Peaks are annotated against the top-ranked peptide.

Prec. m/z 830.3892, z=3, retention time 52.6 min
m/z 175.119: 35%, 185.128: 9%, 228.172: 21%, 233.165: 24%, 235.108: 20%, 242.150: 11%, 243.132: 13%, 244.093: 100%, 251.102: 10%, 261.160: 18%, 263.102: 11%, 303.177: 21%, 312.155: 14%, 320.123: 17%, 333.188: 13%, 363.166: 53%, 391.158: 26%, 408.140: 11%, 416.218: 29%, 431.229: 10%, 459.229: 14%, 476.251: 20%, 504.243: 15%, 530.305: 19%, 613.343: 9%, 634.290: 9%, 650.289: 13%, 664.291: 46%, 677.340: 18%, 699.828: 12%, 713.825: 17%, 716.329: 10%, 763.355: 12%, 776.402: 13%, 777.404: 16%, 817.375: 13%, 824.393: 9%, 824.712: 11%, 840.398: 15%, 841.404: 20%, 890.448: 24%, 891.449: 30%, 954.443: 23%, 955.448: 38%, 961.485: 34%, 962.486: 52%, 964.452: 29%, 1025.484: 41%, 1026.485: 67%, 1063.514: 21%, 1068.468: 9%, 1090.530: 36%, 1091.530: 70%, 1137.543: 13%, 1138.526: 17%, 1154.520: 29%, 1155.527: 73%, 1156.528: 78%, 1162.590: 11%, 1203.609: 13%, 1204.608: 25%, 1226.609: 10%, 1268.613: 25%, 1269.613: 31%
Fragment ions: 175.119 y1 +R | 416.218 y4 +SGP | 716.329 y7 +AND | 817.375 y8 +T | 964.452 y9 +F | 1063.514 y10 +V | 1162.590 y11 +V | 185.128 b2 +AL | 242.150 b3 +G | 664.291 b12++ | 713.825 b13++ +V | 763.355 b14++ +V | 824.393 precursor-H2O+++ | 824.712 precursor-NH3+++
Potential peptides:
1. ALGISPFHEHAEVVFTANDSGPR and a calcium ion in place of two protons (+37.947 Da), position not fixed by the fragments, 40%
2. another sequence or form, 60%

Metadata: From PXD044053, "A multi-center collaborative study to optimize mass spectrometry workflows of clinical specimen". The analysed material came from Homo sapiens. Digestion enzyme: trypsin. Fragmentation method: HCD.